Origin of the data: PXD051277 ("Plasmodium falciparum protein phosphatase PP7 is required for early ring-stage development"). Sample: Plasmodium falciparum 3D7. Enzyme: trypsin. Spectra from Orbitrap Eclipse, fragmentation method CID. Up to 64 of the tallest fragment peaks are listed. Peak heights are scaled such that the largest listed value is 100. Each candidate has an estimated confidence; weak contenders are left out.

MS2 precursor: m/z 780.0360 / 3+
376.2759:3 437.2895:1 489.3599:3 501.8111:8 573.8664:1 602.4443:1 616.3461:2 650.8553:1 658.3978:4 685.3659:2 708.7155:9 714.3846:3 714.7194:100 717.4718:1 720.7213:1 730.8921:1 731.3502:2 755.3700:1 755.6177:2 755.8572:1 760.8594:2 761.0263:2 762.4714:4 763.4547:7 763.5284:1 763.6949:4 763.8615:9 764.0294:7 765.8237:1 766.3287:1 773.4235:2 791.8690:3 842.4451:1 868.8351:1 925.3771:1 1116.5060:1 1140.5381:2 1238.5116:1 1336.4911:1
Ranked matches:
* (+229.16)-VITDDS(+79.97)S(+79.97)NDERDILK(+229.16)	very high
Modified residues: a TMT 6/10/11-plex tag on the N-terminus, phosphorylation on S6, phosphorylation on S7 and a TMT 6/10/11-plex tag on K15; Share of listed intensity explained: 18%; Observed mass: 2337.086 Da; Stretches of unproven order: V1-D4, N8-D9
Annotation: y1 (376.2759); y2 (489.3599); y3 (602.4443); y4 (717.4718); y5++ (437.2895); y6++ (501.8111); y8++ (616.3461); b4 (658.3978); b5 (773.4235); b9 (1336.4911); b12++ (868.8351); b13++ (925.3771); y9-H3PO4++ (650.8553); y11-H3PO4++ (791.8690); b6-H3PO4 (842.4451); b9-H3PO4 (1238.5116)